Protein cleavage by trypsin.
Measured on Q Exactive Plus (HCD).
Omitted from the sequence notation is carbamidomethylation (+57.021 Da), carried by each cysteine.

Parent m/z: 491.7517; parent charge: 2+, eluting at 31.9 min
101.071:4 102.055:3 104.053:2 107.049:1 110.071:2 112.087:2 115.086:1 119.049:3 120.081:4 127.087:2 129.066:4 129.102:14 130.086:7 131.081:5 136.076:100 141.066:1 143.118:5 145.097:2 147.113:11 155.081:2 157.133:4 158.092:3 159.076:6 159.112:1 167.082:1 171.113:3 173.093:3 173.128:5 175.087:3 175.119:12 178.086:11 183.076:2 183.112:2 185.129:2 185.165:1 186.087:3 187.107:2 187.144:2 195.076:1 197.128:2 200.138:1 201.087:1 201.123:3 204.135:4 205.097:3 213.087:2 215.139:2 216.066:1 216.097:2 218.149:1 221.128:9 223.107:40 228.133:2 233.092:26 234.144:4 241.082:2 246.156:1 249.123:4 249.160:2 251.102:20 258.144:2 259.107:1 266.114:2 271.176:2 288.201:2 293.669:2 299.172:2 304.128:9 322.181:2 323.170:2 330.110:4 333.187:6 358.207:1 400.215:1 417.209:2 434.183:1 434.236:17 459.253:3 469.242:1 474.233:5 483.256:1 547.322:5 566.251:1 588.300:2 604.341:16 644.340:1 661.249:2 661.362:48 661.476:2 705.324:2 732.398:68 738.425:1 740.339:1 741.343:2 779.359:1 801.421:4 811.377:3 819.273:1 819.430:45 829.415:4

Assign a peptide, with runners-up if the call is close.
YSAGGLTSAR - almost certain, 99%

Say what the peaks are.
175.119 y1
246.156 y2
333.187 y3
434.236 y4
547.322 y5
604.341 y6
661.362 y7
732.398 y8
819.430 y9
251.102 b2
158.092 y1-17
417.209 y4-17
293.669 y6-18^2+
644.340 y7-17
322.181 y7-18^2+
801.421 y9-18
233.092 b2-18
304.128 b3-18
223.107 a2
101.071 int(AG-28)
129.066 int(AG)
131.081 int(SA-28)
141.066 int(SA-18)
143.118 int(GL-28)
159.076 int(SA)
171.113 int(GL)
186.087 int(AGG)
187.144 int(LT-28)
197.128 int(LT-18)
215.139 int(LT)
216.097 int(SAG)
228.133 int(GGL)
299.172 int(AGGL)
112.087 imm(R-17)
136.076 imm(Y)

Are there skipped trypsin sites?
No missed cleavages.